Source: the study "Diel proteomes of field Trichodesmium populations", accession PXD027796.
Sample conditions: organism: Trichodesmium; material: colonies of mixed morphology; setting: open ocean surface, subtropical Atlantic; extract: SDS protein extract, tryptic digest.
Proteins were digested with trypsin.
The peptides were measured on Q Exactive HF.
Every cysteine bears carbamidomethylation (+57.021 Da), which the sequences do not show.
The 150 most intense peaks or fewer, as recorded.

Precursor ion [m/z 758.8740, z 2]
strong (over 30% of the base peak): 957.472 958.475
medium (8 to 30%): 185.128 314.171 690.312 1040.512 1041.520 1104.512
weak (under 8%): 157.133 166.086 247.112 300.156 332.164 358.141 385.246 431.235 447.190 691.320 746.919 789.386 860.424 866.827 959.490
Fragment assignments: 431.24 y3, 690.31 y6, 789.39 y7, 860.42 y8, 957.47 y9, 1104.51 y10, 185.13 b2, 300.16 b3, 1040.51 y10-CH4SO, 157.13 a2, 447.19 internal-ADLM[Oxidation], 691.32 y6 iso1, 958.48 y9 iso1, 1041.52 y10-CH4SO iso1
Top candidate: IADLM[Oxidation]PAVGSDQQR
Conf.: 65%
Alternative assignments: IAEVM[Oxidation]PAVGSDQQR (confidence 25%)
Different peptides fit this precursor.